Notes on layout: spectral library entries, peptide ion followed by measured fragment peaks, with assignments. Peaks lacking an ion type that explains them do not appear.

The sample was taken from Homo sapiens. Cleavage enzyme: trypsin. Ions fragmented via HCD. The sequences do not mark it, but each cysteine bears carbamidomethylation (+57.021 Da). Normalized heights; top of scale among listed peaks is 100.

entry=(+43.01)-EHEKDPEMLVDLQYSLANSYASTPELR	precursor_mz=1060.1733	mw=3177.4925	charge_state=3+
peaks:
1. m/z: 1137.552, intensity: 100.0, label: y10
2. m/z: 1208.593, intensity: 95.9, label: y11
3. m/z: 683.801, intensity: 83.4, label: b11++
4. m/z: 1408.706, intensity: 81.9, label: y13
5. m/z: 514.298, intensity: 81.5, label: y4
6. m/z: 936.481, intensity: 76.5, label: y8
7. m/z: 1023.512, intensity: 74.7, label: y9
8. m/z: 702.379, intensity: 60.4, label: y6
9. m/z: 1571.768, intensity: 59.8, label: y14
10. m/z: 773.416, intensity: 47.4, label: y7
11. m/z: 576.754, intensity: 40.2, label: b9++
12. m/z: 682.278, intensity: 36.0, label: b5
13. m/z: 288.203, intensity: 33.4, label: y2
14. m/z: 1366.593, intensity: 30.9, label: b11
15. m/z: 1321.671, intensity: 30.2, label: y12
16. m/z: 175.119, intensity: 28.8, label: y1
17. m/z: 286.140, intensity: 27.8, label: internal STP
18. m/z: 439.157, intensity: 27.7, label: b3
19. m/z: 520.210, intensity: 26.6, label: b8++
Confidence: 99%

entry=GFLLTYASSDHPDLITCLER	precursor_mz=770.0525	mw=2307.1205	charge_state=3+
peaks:
1. m/z: 939.439, intensity: 100.0, label: y16++
2. m/z: 318.182, intensity: 62.1, label: b3
3. m/z: 995.981, intensity: 55.0, label: y17++
4. m/z: 888.916, intensity: 54.3, label: y15++
5. m/z: 1116.574, intensity: 46.9, label: y9
6. m/z: 205.097, intensity: 41.2, label: b2
7. m/z: 807.385, intensity: 37.6, label: y14++
8. m/z: 177.102, intensity: 33.5, label: a2
9. m/z: 764.387, intensity: 31.6, label: p-H2O+++ isotope
10. m/z: 771.865, intensity: 26.7, label: y13++
11. m/z: 120.081, intensity: 25.6, label: imm. F
12. m/z: 764.050, intensity: 18.3, label: p-H2O+++
13. m/z: 1052.519, intensity: 18.3, label: y18++
14. m/z: 930.930, intensity: 14.8, label: y16-NH3++
15. m/z: 678.323, intensity: 13.0, label: y5
16. m/z: 986.973, intensity: 12.7, label: y17-H2O++
17. m/z: 728.346, intensity: 12.4, label: y12++
18. m/z: 110.072, intensity: 11.8, label: imm. H
19. m/z: 199.181, intensity: 9.5, label: internal LL-CO
20. m/z: 175.119, intensity: 5.7, label: y1
21. m/z: 227.176, intensity: 5.5, label: internal LL
22. m/z: 1253.630, intensity: 4.8, label: y10
23. m/z: 627.321, intensity: 4.8, label: y10++
24. m/z: 215.139, intensity: 4.7, label: internal LT
25. m/z: 532.311, intensity: 4.1, label: b5
Confidence: 99%

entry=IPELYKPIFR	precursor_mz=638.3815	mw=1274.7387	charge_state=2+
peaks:
1. m/z: 581.842, intensity: 100.0, label: y9++
2. m/z: 532.331, intensity: 59.8, label: y4
3. m/z: 823.493, intensity: 56.6, label: y6
4. m/z: 340.191, intensity: 46.4, label: b3
5. m/z: 227.105, intensity: 41.2, label: internal PE
6. m/z: 936.578, intensity: 40.4, label: y7
7. m/z: 1065.622, intensity: 36.2, label: y8
8. m/z: 660.427, intensity: 35.3, label: y5
9. m/z: 1162.676, intensity: 15.2, label: y9
10. m/z: 199.110, intensity: 14.9, label: internal PE-CO
11. m/z: 211.147, intensity: 13.4, label: b2
12. m/z: 183.152, intensity: 11.0, label: a2
13. m/z: 468.793, intensity: 10.7, label: y7++
14. m/z: 503.256, intensity: 9.8, label: internal PELY
15. m/z: 175.121, intensity: 9.3, label: y1
16. m/z: 453.276, intensity: 8.3, label: b4
17. m/z: 425.281, intensity: 6.0, label: a4
18. m/z: 292.169, intensity: 5.4, label: internal YK
19. m/z: 631.353, intensity: 4.7, label: internal PELYK
20. m/z: 515.304, intensity: 4.1, label: y4-NH3
21. m/z: 322.183, intensity: 4.1, label: b3-H2O
22. m/z: 524.309, intensity: 4.0, label: y8-H2O++
23. m/z: 588.349, intensity: 3.8, label: a5
24. m/z: 629.881, intensity: 3.0, label: p-H2O++ isotope
25. m/z: 616.341, intensity: 2.9, label: b5
26. m/z: 629.384, intensity: 2.9, label: p-H2O++
27. m/z: 136.077, intensity: 2.9, label: imm. Y
28. m/z: 243.137, intensity: 2.5, label: internal EL
29. m/z: 744.435, intensity: 2.5, label: b6
30. m/z: 215.141, intensity: 2.4, label: internal EL-CO
31. m/z: 305.165, intensity: 2.4, label: y2-NH3
32. m/z: 1048.603, intensity: 2.2, label: y8-NH3
33. m/z: 806.465, intensity: 2.1, label: y6-NH3
34. m/z: 120.082, intensity: 2.1, label: imm. F
35. m/z: 312.195, intensity: 1.9, label: a3
Confidence: 99%